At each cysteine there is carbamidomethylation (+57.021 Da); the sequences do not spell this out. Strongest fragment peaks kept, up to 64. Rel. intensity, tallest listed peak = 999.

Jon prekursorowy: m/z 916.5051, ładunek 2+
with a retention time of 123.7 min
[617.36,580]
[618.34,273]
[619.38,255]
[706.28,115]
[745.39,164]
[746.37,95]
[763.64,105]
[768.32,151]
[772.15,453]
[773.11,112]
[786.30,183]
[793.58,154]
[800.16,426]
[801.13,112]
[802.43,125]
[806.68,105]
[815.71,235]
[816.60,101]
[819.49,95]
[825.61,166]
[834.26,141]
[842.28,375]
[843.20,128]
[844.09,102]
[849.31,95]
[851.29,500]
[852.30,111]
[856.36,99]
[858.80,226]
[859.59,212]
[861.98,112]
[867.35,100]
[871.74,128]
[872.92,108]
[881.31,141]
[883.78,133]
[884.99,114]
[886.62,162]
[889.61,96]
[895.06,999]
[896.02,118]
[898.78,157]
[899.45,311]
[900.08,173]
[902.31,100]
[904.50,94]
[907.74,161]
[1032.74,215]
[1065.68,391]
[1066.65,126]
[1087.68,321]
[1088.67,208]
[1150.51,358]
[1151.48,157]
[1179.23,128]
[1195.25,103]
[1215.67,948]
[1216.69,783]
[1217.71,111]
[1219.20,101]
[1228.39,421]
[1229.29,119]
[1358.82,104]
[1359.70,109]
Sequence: DMKVSLKTALQPMVSAL
Conf.: 0.99
Modified residues: none
Formula: C80H142N20O24S2
Precursor mass error: +0.5 ppm
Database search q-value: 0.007
Source protein: Uromodulin (UMOD, P07911)
Neutral mass: 1830.996 Da
Order not shown by the fragments: D1-M2, K3-V4, S5-K7, T8-L10, P12-V14, S15-L17
Peak annotations:
  1215.67 b(11)
  1216.69 b(11) iso1
  617.36 y(6)
  772.15 b(14)++
  1087.68 b(10)
  618.34 y(6) iso1
  1088.67 b(10) iso1
  745.39 y(7)
  907.74 precursor-H2O++
  793.58 y(15)++
  802.43 b(7)
  1359.70 y(13) iso1
  1358.82 y(13)
  746.37 y(7) iso1

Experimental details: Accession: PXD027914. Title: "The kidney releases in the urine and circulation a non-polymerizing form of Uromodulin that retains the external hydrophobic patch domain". The sample was sourced from Homo sapiens. The sample: method: Orbitrap Fusion Lumos, chymotrypsin digest, CID. Proteins were cut into peptides with chymotrypsin. Precursor fragmentation: CID. Expect fragment mass errors of up to 0.5 m/z.